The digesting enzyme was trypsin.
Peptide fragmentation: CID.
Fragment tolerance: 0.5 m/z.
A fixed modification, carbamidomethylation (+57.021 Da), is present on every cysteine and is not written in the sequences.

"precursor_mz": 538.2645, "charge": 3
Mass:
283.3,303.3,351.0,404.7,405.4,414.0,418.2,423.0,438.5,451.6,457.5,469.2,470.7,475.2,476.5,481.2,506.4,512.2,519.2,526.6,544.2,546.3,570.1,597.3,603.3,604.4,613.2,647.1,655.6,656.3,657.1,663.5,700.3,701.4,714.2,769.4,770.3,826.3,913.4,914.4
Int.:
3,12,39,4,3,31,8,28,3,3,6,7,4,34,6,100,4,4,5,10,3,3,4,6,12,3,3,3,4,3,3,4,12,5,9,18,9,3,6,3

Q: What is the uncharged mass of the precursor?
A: 1611.772 Da, calculated as (m/z − 1.00728) × 3.

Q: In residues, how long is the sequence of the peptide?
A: The peptide has 18 residues.

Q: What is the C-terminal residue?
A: R, that is, arginine.

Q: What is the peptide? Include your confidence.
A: GDAGPKGADGSPGKDGAR 90%

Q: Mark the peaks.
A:
303.3	y3
351.0	y7^2
404.7	b10-H2O^2
414.0	b10^2
418.2	y4
423.0	y9^2
481.2	y16^3
544.2	y12^2
546.3	y5
603.3	y6
604.4	y6 13C
657.1	y14^2
700.3	y7
701.4	y7 13C
826.3	b10
913.4	b11
914.4	b11 13C

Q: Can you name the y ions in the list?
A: y3, y4, y5, y6, y7, y9, y12, y14 and y16.